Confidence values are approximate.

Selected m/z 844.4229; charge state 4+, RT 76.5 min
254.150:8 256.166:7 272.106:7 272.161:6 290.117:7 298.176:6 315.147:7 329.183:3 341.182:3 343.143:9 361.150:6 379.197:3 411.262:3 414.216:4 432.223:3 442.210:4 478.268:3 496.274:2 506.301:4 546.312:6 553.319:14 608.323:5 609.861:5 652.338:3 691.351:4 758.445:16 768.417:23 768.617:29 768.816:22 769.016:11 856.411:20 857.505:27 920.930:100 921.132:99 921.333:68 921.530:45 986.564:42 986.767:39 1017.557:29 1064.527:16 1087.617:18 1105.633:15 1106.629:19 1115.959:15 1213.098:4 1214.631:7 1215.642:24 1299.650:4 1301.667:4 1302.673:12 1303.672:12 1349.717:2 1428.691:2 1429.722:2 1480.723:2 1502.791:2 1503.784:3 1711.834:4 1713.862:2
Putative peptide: ALAAFDPHKADLVWQPWEHLESSWEKQR (possible, 60%) / something unlisted (possible, 40%)
Precursor neutral mass: 3373.662 Da
Fragment assignments: 256.166 [b3] | 768.417 [b14(2+)] | 856.411 [y13(2+)] | 1299.650 [y10] | 1349.717 [b13] | 1428.691 [y11] | 1711.834 [y13]

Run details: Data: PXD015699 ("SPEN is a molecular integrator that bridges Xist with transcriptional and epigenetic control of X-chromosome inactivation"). Sample from Mus musculus. The sample: material: nuclear extract; extract: GFP-trap immunoprecipitate. Digestion: trypsin. Spectra were acquired by HCD fragmentation; the instrument was Q Exactive HF-X.